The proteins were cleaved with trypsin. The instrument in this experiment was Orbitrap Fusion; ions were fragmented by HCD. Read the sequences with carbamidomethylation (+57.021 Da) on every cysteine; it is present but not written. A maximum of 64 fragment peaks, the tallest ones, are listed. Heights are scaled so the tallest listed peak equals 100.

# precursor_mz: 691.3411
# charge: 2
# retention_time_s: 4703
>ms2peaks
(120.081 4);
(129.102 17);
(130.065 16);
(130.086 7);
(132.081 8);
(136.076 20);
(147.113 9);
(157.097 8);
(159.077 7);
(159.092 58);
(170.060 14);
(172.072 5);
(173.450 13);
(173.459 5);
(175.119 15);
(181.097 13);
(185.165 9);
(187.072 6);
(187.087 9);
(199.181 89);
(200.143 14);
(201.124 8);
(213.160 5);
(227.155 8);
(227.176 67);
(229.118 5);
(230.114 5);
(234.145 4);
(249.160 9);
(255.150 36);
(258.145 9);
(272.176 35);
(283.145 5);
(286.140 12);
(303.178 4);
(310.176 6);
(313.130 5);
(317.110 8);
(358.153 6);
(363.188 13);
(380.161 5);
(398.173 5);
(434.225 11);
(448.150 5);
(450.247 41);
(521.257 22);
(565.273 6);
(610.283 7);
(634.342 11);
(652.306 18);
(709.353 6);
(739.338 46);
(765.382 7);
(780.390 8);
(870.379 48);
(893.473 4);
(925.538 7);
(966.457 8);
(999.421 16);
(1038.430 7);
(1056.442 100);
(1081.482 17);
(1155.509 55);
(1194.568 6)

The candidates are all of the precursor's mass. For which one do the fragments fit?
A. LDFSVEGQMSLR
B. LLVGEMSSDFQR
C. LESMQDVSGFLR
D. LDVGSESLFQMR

B = LLVGEMSSDFQR. A count of matched b and y ions gives 3 for A, 11 for B, 1 for C and 3 for D.

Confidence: 0.99
What each peak is:
- 175.119: y1
- 303.178: y2
- 450.247: y3
- 565.273: y4
- 652.306: y5
- 739.338: y6
- 870.379: y7
- 999.421: y8
- 1056.442: y9
- 1155.509: y10
- 227.176: b2
- 1038.430: y9-H2O
- 199.181: a2
- 129.102: int. VG-CO
- 157.097: int. VG
- 159.077: int. GE-CO
- 185.165: int. LV-CO
- 187.072: int. GE
- 213.160: int. LV
- 286.140: int. VGE
- 120.081: imm(F)
Looks chimeric with: WLDSNMLSASEK, 2+, precursor 690.83. Ions: y1 147.113, y3 363.188, y4 434.225, y5 521.257, y6 634.342, y7 765.382, y9 966.457, y10 1081.482, y11 1194.568